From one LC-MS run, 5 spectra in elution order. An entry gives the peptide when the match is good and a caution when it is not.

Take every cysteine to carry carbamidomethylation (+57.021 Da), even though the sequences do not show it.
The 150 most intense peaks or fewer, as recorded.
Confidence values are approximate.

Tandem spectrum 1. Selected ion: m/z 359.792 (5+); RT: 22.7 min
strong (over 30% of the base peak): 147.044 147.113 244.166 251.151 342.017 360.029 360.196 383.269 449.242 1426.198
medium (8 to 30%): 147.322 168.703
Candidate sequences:
1. YIHSANVLHCDLKPK (confidence 0.60)
Peak labels: 147.113 y1, 244.166 y2, 449.242 y7 2+

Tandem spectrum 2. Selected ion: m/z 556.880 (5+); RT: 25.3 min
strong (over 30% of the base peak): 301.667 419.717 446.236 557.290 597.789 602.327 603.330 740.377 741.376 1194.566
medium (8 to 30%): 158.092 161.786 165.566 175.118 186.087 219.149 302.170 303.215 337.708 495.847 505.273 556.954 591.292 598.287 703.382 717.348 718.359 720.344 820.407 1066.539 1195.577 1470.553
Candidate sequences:
1. IANANANTSSNSLSLKPEFTHHPSSR (confidence 0.60)
Peak labels: 158.092 y1-NH3, 175.118 y1, 446.236 y4, 597.789 y10 2+, 598.287 y10 2+ 13C, 720.344 y6, 1194.566 y10, 1195.577 y10 13C

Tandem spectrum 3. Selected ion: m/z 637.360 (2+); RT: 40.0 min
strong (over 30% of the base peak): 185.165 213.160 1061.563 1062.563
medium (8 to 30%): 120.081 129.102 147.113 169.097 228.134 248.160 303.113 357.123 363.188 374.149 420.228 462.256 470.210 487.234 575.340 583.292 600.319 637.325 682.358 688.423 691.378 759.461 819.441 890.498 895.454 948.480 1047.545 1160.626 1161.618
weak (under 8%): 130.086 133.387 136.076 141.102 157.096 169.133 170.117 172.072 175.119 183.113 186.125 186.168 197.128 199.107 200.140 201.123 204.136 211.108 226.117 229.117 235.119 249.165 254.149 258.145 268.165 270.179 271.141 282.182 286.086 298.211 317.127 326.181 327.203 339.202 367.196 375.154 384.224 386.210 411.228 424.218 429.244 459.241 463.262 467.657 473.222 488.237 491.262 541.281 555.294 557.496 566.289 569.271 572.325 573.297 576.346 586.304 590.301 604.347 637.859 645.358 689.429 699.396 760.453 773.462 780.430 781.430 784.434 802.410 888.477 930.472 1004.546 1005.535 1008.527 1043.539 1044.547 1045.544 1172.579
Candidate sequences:
1. IVGNMAILVDTK (confidence 0.99)
Chemical formula: C56H100N14O17S
Backbone bonds with an ion: 11 of 11
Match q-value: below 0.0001
Peak labels: 129.102 y1-H2O, 130.086 y1-NH3, 147.113 y1, 157.096 internal-VG, 172.072 internal-GN, 185.165 a2, 186.168 a2 13C, 213.160 b2, 248.160 y2, 249.165 y2 13C, 270.179 b3, 271.141 internal-VGN, 298.211 internal-AIL, 303.113 internal-GNM, 317.127 internal-NMA, 363.188 y3, 367.196 b4-NH3, 374.149 internal-GNMA, 375.154 internal-GNMA 13C, 384.224 b4, 462.256 y4, 463.262 y4 13C, 569.271 b6-NH3, 575.340 y5, 576.346 y5 13C, 586.304 b6, 682.358 b7-NH3, 688.423 y6, 689.429 y6 13C, 759.461 y7, 890.498 y8, 1004.546 y9, 1044.547 y10-NH3, 1045.544 y10-NH3 13C, 1061.563 y10, 1062.563 y10 13C, 1160.626 y11
Probably co-isolated: LNVEQSLACLK/2 at m/z 637.84, with 228.134 b2, 327.203 b3, 420.228 y3, 491.262 y4, 604.347 y5, 691.378 y6, 819.441 y7, 948.480 y8, 1047.545 y9

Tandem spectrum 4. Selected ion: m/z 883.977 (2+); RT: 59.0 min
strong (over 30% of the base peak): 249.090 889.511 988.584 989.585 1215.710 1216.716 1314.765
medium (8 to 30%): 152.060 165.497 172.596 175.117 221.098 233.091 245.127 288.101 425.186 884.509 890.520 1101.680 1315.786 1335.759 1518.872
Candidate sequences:
1. M[Oxidation]TGFVNIVNSTLSVLR (confidence 0.90)
Chemical formula: C77H131N21O24S
Backbone bonds with an ion: 7 of 15
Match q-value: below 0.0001
Peak labels: 175.117 y1, 221.098 a2, 249.090 b2, 288.101 b3-H2O, 889.511 y8, 890.520 y8 13C, 988.584 y9, 989.585 y9 13C, 1101.680 y10, 1215.710 y11, 1216.716 y11 13C, 1314.765 y12, 1518.872 y14

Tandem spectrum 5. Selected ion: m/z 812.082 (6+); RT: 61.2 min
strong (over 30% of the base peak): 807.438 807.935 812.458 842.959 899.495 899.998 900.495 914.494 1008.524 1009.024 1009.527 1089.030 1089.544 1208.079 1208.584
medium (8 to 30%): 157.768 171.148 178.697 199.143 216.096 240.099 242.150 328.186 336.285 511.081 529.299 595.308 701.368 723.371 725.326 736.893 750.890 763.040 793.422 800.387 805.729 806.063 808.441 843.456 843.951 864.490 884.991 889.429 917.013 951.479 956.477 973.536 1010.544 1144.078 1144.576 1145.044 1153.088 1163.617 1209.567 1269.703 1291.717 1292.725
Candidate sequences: not identified

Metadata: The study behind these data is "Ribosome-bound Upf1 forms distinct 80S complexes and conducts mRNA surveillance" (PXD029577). Material from Saccharomyces cerevisiae was analysed. Sample details: method: Orbitrap Fusion Lumos, C-terminal FLAG tag dataset. The digest was prepared with trypsin.